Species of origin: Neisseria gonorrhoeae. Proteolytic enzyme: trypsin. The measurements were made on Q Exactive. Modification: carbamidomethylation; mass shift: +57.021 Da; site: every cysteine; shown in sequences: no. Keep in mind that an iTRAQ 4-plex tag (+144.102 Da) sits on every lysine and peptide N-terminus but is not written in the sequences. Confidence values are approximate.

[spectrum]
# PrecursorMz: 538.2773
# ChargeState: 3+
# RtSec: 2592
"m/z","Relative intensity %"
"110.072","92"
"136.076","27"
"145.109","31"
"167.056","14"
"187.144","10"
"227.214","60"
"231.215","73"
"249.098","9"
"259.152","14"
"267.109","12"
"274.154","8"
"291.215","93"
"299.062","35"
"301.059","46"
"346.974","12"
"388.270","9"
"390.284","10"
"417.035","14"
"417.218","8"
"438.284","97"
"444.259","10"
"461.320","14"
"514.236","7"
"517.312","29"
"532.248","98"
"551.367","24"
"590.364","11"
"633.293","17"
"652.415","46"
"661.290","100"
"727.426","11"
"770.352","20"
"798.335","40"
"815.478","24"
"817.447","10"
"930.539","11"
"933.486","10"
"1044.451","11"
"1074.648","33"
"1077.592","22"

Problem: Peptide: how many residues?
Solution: Peptide length = 11 residues.

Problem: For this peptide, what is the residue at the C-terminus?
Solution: That is lysine (K).

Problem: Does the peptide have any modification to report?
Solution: None.

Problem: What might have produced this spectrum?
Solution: NASDEHYTIFK - 0.99

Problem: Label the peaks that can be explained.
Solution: immonium H (110.07), immonium Y (136.08), whole tag (145.11), internal-EH-H2O (249.10), b1 (259.15), internal-EH (267.11), y1 (291.22), b3 (417.22), y2 (438.28), b4-H2O (514.24), b4 (532.25), y3 (551.37), a5 (633.29), y4 (652.42), b5 (661.29), y5 (815.48), b8-H2O (1044.45)

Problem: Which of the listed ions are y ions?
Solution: y1, y2, y3, y4 and y5.

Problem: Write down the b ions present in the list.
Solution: b1, b3, b4 and b5.

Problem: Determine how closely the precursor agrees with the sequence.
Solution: The deviation from the calculated m/z of 538.2785 is -2.2 ppm.

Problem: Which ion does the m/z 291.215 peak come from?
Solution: The peak at m/z 291.215 is the ion y1, which here means the last residue (K), charge 1+.